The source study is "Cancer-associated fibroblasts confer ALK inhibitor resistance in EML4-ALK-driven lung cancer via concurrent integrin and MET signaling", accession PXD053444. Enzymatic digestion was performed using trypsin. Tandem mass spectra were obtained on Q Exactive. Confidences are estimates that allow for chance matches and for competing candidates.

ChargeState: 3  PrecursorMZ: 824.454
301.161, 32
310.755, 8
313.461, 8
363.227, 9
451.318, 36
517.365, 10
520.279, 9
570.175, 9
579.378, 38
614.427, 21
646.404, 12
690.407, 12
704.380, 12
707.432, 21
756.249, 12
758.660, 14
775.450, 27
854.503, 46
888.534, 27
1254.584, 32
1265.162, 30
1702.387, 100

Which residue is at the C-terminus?
Lysine, symbol K.

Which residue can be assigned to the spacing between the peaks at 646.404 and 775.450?
Peak-to-peak difference 129.046; matches glutamate (E), residue mass 129.043.

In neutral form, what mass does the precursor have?
Take the m/z, subtract 1.00728, multiply what remains by 3, and you get 2470.340 Da.

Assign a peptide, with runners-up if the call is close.
[TMTpro]-LVEEIEQMNNLFQQK[TMTpro] (very strong)

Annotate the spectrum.
- y1, 451.318
- y2, 579.378
- y3, 707.432
- y4, 854.503
- b2, 517.365
- b3, 646.404
- b4, 775.450
- b5, 888.534
- y3-NH3, 690.407

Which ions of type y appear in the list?
y1, y2, y3 and y4.

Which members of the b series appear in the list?
b2, b3, b4 and b5.

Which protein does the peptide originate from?
Apoptosis-stimulating of p53 protein 2 (TP53BP2, Q13625), residues 210 to 224.